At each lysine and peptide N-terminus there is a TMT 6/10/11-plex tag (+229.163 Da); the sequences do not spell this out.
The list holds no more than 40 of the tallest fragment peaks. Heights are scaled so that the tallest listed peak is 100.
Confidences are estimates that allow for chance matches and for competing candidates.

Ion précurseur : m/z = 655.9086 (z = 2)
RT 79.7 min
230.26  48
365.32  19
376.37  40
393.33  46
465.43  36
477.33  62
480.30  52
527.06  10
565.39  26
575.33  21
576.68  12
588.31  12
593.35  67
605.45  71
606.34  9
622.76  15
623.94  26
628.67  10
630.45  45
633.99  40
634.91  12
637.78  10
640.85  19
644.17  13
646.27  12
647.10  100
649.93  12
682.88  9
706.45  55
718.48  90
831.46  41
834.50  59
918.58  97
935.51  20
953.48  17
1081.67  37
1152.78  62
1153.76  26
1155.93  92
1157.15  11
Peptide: YSIIQTK (prob. 99%)
Mods: only the fixed ones; Formula: C55[13C]8H105N11[15N]2O16; Monoisotopic mass: 1309.8011 Da; Mass error: +1.2 ppm; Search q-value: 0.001; Precursor neutral mass: 1309.803 Da
Identified fragments: a1 = 365.32; y1 = 376.37; b1 = 393.33; y2 = 477.33; b2 = 480.30; a3 = 565.39; b3-H2O = 575.33; y3-NH3 = 588.31; b3 = 593.35; y3 = 605.45; y3 isotope = 606.34; prec-H2O++ = 647.10; b4 = 706.45; y4 = 718.48; y5 = 831.46; b5 = 834.50; y6 = 918.58; b6 = 935.51

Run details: The peptides result from digestion with trypsin. Note that the data were acquired on Orbitrap Fusion Lumos with CID fragmentation. Expect fragment mass errors of up to 0.5 m/z.